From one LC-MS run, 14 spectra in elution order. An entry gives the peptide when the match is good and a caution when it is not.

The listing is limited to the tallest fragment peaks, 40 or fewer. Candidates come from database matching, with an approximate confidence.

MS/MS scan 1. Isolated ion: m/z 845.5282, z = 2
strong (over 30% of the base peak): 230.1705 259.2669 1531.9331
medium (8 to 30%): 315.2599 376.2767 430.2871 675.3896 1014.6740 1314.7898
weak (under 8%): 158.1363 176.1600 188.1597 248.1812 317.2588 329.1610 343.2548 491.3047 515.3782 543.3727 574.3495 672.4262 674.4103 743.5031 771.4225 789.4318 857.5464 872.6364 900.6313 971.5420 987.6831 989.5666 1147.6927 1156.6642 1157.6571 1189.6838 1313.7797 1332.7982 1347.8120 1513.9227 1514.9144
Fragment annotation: 230.1705 intact tag, 315.2599 a1, 343.2548 b1, 376.2767 y1, 430.2871 b2, 491.3047 y2, 515.3782 a3, 543.3727 b3, 672.4262 internal-SIK(tmt)N, 675.3896 y4, 771.4225 y5-H2O, 789.4318 y5, 872.6364 a4, 900.6313 b4, 1014.6740 b5, 1313.7797 b8, 1314.7898 b8 M+1
Likeliest peptide: (tmt)-ISIK(tmt)NPSDK(tmt) at M+1 0.99

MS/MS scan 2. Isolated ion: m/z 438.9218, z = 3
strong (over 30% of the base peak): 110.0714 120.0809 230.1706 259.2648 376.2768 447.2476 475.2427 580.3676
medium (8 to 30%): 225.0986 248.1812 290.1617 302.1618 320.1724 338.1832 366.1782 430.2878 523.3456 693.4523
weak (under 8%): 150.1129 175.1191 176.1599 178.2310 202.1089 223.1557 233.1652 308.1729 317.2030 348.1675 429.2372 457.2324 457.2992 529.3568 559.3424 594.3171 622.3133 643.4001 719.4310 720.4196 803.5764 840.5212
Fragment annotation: 110.0714 immonium H, 120.0809 immonium F, 225.0986 b2, 230.1706 intact tag, 320.1724 b3-H2O, 338.1832 b3, 376.2768 y1, 447.2476 a4, 457.2324 b4-H2O, 475.2427 b4, 523.3456 y2, 580.3676 y3, 594.3171 a5, 622.3133 b5, 693.4523 y4, 840.5212 y5
Likeliest peptide: HSLHFLGFK(tmt) 0.99

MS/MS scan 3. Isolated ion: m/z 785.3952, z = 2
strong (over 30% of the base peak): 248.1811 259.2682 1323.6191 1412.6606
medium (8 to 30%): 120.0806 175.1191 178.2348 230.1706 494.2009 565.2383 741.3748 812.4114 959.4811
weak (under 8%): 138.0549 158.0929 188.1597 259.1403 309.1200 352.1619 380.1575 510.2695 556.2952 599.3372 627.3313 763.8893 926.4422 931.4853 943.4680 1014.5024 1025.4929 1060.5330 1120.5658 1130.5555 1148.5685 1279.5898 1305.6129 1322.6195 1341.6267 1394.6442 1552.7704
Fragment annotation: 120.0806 immonium F, 158.0929 y1-NH3, 175.1191 y1, 230.1706 intact tag, 259.1403 y2-NH3, 510.2695 y4, 556.2952 b4, 599.3372 a5, 627.3313 b5, 741.3748 b6, 812.4114 b7, 926.4422 y8-NH3, 931.4853 a8, 943.4680 y8, 959.4811 b8, 1014.5024 y9, 1060.5330 b9
Likeliest peptide: (tmt)-Q(-nh3)GASANAFTSFTR 0.70

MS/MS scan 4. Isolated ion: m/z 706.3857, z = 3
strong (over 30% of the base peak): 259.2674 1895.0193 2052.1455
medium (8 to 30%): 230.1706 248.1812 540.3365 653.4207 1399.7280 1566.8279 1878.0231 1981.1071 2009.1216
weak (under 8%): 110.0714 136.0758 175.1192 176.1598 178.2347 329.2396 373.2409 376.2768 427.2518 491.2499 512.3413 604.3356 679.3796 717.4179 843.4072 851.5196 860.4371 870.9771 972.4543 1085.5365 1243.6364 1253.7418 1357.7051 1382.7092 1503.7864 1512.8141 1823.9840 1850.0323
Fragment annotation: 175.1192 y1, 230.1706 intact tag, 427.2518 b2-CH4SO, 491.2499 b2, 540.3365 b3-CH4SO, 604.3356 b3, 653.4207 b4-CH4SO, 717.4179 b4, 843.4072 y7-NH3, 851.5196 b6-CH4SO, 860.4371 y7, 972.4543 y8-NH3, 1085.5365 y9-NH3, 1382.7092 y12-NH3, 1399.7280 y12, 1512.8141 y13, 1878.0231 b15-CH4SO
Likeliest peptide: (tmt)-M(ox)NLIPTVIEQTNRGER at M+1 0.90

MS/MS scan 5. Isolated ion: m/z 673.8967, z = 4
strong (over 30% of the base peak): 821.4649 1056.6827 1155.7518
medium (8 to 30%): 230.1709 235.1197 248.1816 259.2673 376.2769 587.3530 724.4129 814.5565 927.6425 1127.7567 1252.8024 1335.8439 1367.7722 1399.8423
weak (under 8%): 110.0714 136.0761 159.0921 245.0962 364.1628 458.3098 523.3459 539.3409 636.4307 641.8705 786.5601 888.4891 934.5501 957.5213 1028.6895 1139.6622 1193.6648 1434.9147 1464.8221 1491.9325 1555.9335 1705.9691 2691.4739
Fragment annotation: 110.0714 immonium H, 230.1709 intact tag, 235.1197 internal-PH, 245.0962 internal-PM(ox), 364.1628 internal-PHE, 458.3098 y4, 587.3530 y5, 724.4129 y6, 786.5601 a3, 814.5565 b3, 821.4649 y7, 927.6425 b4, 934.5501 y8, 1028.6895 a5, 1056.6827 b5, 1127.7567 a6, 1155.7518 b6, 1193.6648 y11, 1252.8024 b7, 1335.8439 b8-CH4SO, 1399.8423 b8, 1434.9147 b9-CH4SO, 1491.9325 b10-CH4SO, 1555.9335 b10
Likeliest peptide: (tmt)-K(tmt)NLIEVPM(ox)VGTTIPHEIIGR at M+1 0.98

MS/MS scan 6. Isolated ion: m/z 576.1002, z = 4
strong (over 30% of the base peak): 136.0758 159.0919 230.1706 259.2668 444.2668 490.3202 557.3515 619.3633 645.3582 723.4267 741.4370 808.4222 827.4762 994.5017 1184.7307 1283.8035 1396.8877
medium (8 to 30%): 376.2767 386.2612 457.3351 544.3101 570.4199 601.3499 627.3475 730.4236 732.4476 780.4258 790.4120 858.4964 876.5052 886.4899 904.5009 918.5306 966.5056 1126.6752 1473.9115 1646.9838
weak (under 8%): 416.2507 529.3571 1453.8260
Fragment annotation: 136.0758 immonium Y, 230.1706 intact tag, 444.2668 b2, 457.3351 internal-VK(tmt), 529.3571 a3, 557.3515 b3, 570.4199 internal-LVK(tmt), 723.4267 b5-H2O, 730.4236 y7, 741.4370 b5, 827.4762 y8, 876.5052 a6, 886.4899 b6-H2O, 904.5009 b6, 1184.7307 y9, 1283.8035 y10, 1396.8877 y11, 1473.9115 b9, 1646.9838 y13
Likeliest peptide: (tmt)-VDIPSYLVK(tmt)PGQTIGVR at M+1 0.99

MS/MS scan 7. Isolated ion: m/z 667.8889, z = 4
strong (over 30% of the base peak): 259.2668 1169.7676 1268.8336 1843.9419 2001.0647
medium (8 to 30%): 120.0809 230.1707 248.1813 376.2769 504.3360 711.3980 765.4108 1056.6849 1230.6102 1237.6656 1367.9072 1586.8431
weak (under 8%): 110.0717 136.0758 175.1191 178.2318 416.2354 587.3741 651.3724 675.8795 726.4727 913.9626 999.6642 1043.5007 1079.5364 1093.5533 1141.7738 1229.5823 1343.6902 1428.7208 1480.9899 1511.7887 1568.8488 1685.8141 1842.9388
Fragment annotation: 136.0758 immonium Y, 230.1707 intact tag, 376.2769 y1, 504.3360 y3, 587.3741 y4-CH4SO, 651.3724 y4, 999.6642 b5, 1056.6849 b6, 1141.7738 a7, 1169.7676 b7, 1268.8336 b8, 1367.9072 b9, 1480.9899 b10
Likeliest peptide: (tmt)-K(tmt)LGIEGLVVIGGDGSYM(ox)GAK(tmt) at M+1 0.90

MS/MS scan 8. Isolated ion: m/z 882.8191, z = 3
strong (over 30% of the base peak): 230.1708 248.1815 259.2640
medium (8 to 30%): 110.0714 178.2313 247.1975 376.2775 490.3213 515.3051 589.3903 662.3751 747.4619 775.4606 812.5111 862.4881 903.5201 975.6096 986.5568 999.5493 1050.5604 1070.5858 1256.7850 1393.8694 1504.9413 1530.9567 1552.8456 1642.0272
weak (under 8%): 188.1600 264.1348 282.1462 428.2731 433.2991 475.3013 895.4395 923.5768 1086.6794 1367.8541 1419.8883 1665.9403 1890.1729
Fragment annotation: 110.0714 immonium H, 230.1708 intact tag, 376.2775 y1, 433.2991 y2, 490.3213 y3, 515.3051 b3, 589.3903 y4, 662.3751 b4, 747.4619 y6, 775.4606 b5, 862.4881 y7, 903.5201 b6, 986.5568 b7-CH4SO, 999.5493 y8, 1050.5604 b7, 1070.5858 y9
Likeliest peptide: (tmt)-GIDFIQM(ox)PTTLLAHDSAVGGK(tmt) at M+1 0.99

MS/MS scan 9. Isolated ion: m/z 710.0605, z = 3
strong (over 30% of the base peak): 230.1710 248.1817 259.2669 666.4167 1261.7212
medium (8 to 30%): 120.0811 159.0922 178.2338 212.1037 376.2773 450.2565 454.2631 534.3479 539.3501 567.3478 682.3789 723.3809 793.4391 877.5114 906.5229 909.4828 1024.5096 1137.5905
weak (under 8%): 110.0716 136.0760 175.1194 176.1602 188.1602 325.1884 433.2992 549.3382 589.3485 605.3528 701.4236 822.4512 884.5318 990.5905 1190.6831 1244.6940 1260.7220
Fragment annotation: 110.0716 immonium H, 136.0760 immonium Y, 175.1194 y1, 230.1710 intact tag, 325.1884 internal-PNL, 454.2631 b2, 539.3501 a3, 549.3382 b3-H2O, 567.3478 b3, 666.4167 b4, 723.3809 y6, 822.4512 y7, 877.5114 b6, 909.4828 y8, 990.5905 b7, 1024.5096 y9, 1137.5905 y10
Likeliest peptide: (tmt)-HSLVPNLLDSVSYNLAR at M+1 0.99

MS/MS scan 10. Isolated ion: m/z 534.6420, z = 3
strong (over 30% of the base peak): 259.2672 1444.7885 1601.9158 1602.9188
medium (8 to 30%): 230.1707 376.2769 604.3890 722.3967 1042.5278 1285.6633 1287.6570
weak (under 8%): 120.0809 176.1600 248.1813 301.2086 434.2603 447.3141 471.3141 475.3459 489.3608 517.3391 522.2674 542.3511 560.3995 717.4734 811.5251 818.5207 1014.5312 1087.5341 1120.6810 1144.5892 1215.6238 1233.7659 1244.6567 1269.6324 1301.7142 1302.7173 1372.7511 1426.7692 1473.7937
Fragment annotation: 120.0809 immonium F, 230.1707 intact tag, 301.2086 b1, 376.2769 y1, 471.3141 b3, 489.3608 y2, 542.3511 b4, 560.3995 y3, 1014.5312 a8, 1042.5278 b8, 1301.7142 y10, 1302.7173 y10 M+1, 1601.9158 parent
Likeliest peptide: (tmt)-AGLAAMFEAIK(tmt) and a sodium ion in place of a proton (+21.982 Da), position not fixed by the fragments 0.40

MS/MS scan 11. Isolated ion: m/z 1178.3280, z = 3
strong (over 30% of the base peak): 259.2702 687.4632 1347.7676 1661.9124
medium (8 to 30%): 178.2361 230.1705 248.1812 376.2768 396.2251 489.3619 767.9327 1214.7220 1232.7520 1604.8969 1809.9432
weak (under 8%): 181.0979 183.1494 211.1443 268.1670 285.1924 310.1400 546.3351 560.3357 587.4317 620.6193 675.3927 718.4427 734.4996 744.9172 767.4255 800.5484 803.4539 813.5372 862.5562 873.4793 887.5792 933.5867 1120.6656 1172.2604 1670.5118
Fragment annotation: 183.1494 internal-PL-CO, 211.1443 internal-PL, 230.1705 intact tag, 268.1670 internal-PLG, 376.2768 y1, 396.2251 internal-PLGQ, 489.3619 y2, 560.3357 b6^2, 587.4317 b1, 687.4632 y4, 734.4996 b2, 767.4255 b9^2, 767.9327 b9^2 M+1, 800.5484 y5, 862.5562 b3, 887.5792 y6, 933.5867 b4, 1214.7220 y9, 1232.7520 b7, 1347.7676 b8, 1604.8969 b10, 1661.9124 b11
Likeliest peptide: (tmt)-K(tmt)FQAGELDWAGM(ox)PLGQLPTESLPTLK(tmt) at M+2 0.95

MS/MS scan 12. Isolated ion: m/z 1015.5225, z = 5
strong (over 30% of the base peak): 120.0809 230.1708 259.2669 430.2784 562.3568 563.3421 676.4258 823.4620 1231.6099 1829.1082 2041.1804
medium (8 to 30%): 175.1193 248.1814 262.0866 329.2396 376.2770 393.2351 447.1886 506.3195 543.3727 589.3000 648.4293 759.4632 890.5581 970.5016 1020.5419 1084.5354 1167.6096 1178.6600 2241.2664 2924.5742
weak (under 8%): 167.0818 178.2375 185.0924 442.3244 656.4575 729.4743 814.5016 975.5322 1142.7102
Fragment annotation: 120.0809 immonium F, 167.0818 internal-PS-H2O, 175.1193 y1, 185.0924 internal-PS, 230.1708 intact tag, 393.2351 b1, 430.2784 y4, 506.3195 b2, 563.3421 b3, 648.4293 a4, 676.4258 b4, 759.4632 b5-CH4SO, 823.4620 b5, 1178.6600 y17^2, 1829.1082 y12, 2041.1804 y14, 2241.2664 y16
Likeliest peptide: (tmt)-YIGIM(ox)MNFFGVPSFEGIFVEGHN(deam)AEPDK(tmt)AQQIK(tmt)EDAIAR 0.60; (tmt)-YIGIM(ox)MN(deam)FFGVPSFEGIFVEGHNAEPDK(tmt)AQQIK(tmt)EDAIAR 0.20; (tmt)-YIGIM(ox)MNFFGVPSFEGIFVEGHNAEPDK(tmt)AQQIK(tmt)EDAIAR at M+1 0.15
Deamidation and a 13C precursor both add about 1 Da.

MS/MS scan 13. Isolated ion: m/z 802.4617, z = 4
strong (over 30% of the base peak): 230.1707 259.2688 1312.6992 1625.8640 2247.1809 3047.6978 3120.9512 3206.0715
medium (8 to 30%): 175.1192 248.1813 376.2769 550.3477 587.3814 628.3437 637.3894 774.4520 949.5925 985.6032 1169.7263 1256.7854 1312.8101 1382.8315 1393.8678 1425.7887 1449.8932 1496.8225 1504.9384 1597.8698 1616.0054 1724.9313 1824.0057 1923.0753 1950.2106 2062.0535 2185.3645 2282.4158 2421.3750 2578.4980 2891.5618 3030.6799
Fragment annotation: 175.1192 y1, 230.1707 intact tag, 628.3437 y5, 985.6032 y6, 1169.7263 y8, 1312.6992 b8, 1382.8315 y10, 1425.7887 b9, 1496.8225 b10, 1597.8698 a11, 1625.8640 b11, 1724.9313 b12, 1824.0057 b13, 1923.0753 b14, 2578.4980 b18
Likeliest peptide: (tmt)-GYGEFK(tmt)GDLAEVVVNALK(tmt)PIQDR at M+1 0.99

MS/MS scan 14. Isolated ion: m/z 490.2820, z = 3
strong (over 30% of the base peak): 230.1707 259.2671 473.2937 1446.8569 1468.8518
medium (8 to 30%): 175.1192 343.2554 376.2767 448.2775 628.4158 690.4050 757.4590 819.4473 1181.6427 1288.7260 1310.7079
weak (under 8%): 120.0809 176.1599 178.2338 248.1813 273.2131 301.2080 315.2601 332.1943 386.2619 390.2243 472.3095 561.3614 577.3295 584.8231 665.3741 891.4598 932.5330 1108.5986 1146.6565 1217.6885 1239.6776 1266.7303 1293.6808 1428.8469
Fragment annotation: 120.0809 immonium F, 175.1192 y1, 230.1707 intact tag, 273.2131 a1, 301.2080 b1, 390.2243 y6^2, 448.2775 b2, 561.3614 b3, 584.8231 y9^2, 628.4158 y5, 690.4050 b4, 891.4598 y7-NH3, 1181.6427 b8
Likeliest peptide: (tmt)-AFLEELLNIR with a sodium ion in place of a proton (+21.982 Da); the site is not settled 0.90

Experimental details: The origin of the sample is Bacillus subtilis PY79. Proteins were digested with trypsin. The spectra were recorded on Orbitrap Fusion.